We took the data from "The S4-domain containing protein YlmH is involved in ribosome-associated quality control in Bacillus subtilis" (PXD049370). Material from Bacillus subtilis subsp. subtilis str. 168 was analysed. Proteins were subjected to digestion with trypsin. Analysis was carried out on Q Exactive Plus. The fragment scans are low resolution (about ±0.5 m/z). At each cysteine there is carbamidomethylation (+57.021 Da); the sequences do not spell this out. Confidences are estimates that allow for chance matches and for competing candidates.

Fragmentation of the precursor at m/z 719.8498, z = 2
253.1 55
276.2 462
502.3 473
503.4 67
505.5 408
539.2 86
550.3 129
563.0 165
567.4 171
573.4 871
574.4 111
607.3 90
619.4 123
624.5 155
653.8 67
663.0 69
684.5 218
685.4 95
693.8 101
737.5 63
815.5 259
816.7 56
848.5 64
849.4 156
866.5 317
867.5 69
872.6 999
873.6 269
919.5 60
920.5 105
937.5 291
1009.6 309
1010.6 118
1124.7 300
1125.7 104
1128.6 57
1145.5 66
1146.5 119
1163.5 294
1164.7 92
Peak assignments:
- y2 +TR, 276.2
- y4 +PE, 502.3
- y5 +A, 573.4
- y7 +IE, 815.5
- y8 +G, 872.6
- y9 +H, 1009.6
- y9++, 505.5
- y10 +D, 1124.7
- y10++, 563.0
- y11++ +I, 619.4
- y12++ +S, 663.0
- b5, 567.4
- b6 +G, 624.5
- b7 +I, 737.5
- b8 +E, 866.5
- b9 +A, 937.5
- b11 +PE, 1163.5
- y6-H2O, 684.5
- b5-NH3, 550.3
- b6-NH3, 607.3
- b8-H2O, 848.5
- b8-NH3, 849.4
- b9-H2O, 919.5
- b9-NH3, 920.5
- b11-H2O, 1145.5
- y4 13C, 503.4
- y5 13C, 574.4
- y6-H2O 13C, 685.4
- y7 13C, 816.7
- b8 13C, 867.5
- y8 13C, 873.6
- y9 13C, 1010.6
- y10 13C, 1125.7
- b11 13C, 1164.7
Best hit: NSIDHGIEAPETR (very high, 99%)
Formula: C59H95N19O23
Calculated mass: 1437.6848 Da
Precursor mass error: +0.2 ppm
Explained intensity: 94%
Cleavages seen: 10 of 12
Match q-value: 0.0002
Protein: Chemotaxis protein CheA (cheA, P29072)
Protein positions: 408-420
Order not shown by the fragments: P10-E11, T12-R13